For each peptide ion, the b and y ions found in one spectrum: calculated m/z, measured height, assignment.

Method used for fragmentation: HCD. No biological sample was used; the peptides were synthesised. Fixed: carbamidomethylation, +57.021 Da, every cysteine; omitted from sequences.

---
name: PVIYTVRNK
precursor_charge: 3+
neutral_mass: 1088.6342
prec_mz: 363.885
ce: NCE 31
ions:
  - {moz: 893.520, int: 8, ion: "y7"}
  - {moz: 780.436, int: 100, ion: "y6"}
  - {moz: 617.373, int: 78, ion: "y5"}
  - {moz: 516.325, int: 22, ion: "y4"}
  - {moz: 496.798, int: 7, ion: "y8²⁺"}
  - {moz: 473.276, int: 4, ion: "b4"}
  - {moz: 447.264, int: 16, ion: "y7²⁺"}
  - {moz: 417.257, int: 12, ion: "y3"}
  - {moz: 390.722, int: 28, ion: "y6²⁺"}
  - {moz: 310.213, int: 15, ion: "b3"}
  - {moz: 309.190, int: 6, ion: "y5²⁺"}
  - {moz: 197.128, int: 41, ion: "b2"}
  - {moz: 147.113, int: 24, ion: "y1"}

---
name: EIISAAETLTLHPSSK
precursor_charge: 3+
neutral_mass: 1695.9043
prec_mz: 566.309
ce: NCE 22
ions:
  - {moz: 983.552, int: 2, ion: "y9"}
  - {moz: 882.504, int: 2, ion: "y8"}
  - {moz: 784.438, int: 1, ion: "y15²⁺"}
  - {moz: 769.420, int: 4, ion: "y7"}
  - {moz: 727.896, int: 51, ion: "y14²⁺"}
  - {moz: 671.354, int: 100, ion: "y13²⁺"}
  - {moz: 668.373, int: 2, ion: "y6"}
  - {moz: 627.838, int: 32, ion: "y12²⁺"}
  - {moz: 592.320, int: 36, ion: "y11²⁺"}
  - {moz: 556.801, int: 12, ion: "y10²⁺"}
  - {moz: 555.289, int: 4, ion: "y5"}
  - {moz: 492.280, int: 5, ion: "y9²⁺"}
  - {moz: 441.756, int: 2, ion: "y8²⁺"}
  - {moz: 418.230, int: 5, ion: "y4"}
  - {moz: 385.214, int: 2, ion: "y7²⁺"}
  - {moz: 356.218, int: 2, ion: "b3"}
  - {moz: 243.134, int: 11, ion: "b2"}
  - {moz: 147.113, int: 1, ion: "y1"}

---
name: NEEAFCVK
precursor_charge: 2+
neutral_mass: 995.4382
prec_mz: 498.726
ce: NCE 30
ions:
  - {moz: 882.403, int: 11, ion: "y7"}
  - {moz: 753.360, int: 100, ion: "y6"}
  - {moz: 624.317, int: 98, ion: "y5"}
  - {moz: 553.280, int: 66, ion: "y4"}
  - {moz: 444.173, int: 3, ion: "b4"}
  - {moz: 406.212, int: 62, ion: "y3"}
  - {moz: 373.135, int: 17, ion: "b3"}
  - {moz: 312.662, int: 1, ion: "y5²⁺"}
  - {moz: 277.144, int: 1, ion: "y4²⁺"}
  - {moz: 246.181, int: 22, ion: "y2"}
  - {moz: 244.093, int: 47, ion: "b2"}
  - {moz: 147.113, int: 21, ion: "y1"}

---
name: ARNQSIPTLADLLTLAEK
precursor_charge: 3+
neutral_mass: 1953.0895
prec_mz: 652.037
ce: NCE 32
ions:
  - {moz: 1284.741, int: 16, ion: "y12"}
  - {moz: 1280.696, int: 1, ion: "b12"}
  - {moz: 1187.688, int: 7, ion: "y11"}
  - {moz: 1167.612, int: 10, ion: "b11"}
  - {moz: 1086.641, int: 13, ion: "y10"}
  - {moz: 1052.585, int: 2, ion: "b10"}
  - {moz: 981.548, int: 5, ion: "b9"}
  - {moz: 973.556, int: 36, ion: "y9"}
  - {moz: 902.519, int: 33, ion: "y8"}
  - {moz: 868.464, int: 25, ion: "b8"}
  - {moz: 787.492, int: 13, ion: "y7"}
  - {moz: 747.917, int: 2, ion: "b14²⁺"}
  - {moz: 674.408, int: 28, ion: "y6"}
  - {moz: 670.363, int: 100, ion: "b6"}
  - {moz: 642.874, int: 21, ion: "y12²⁺"}
  - {moz: 584.309, int: 4, ion: "b11²⁺"}
  - {moz: 561.324, int: 28, ion: "y5"}
  - {moz: 557.279, int: 36, ion: "b5"}
  - {moz: 491.277, int: 3, ion: "b9²⁺"}
  - {moz: 470.247, int: 7, ion: "b4"}
  - {moz: 460.277, int: 11, ion: "y4"}
  - {moz: 434.735, int: 4, ion: "b8²⁺"}
  - {moz: 384.212, int: 3, ion: "b7²⁺"}
  - {moz: 347.193, int: 13, ion: "y3"}
  - {moz: 335.685, int: 4, ion: "b6²⁺"}
  - {moz: 279.143, int: 6, ion: "b5²⁺"}
  - {moz: 276.155, int: 6, ion: "y2"}
  - {moz: 147.113, int: 10, ion: "y1"}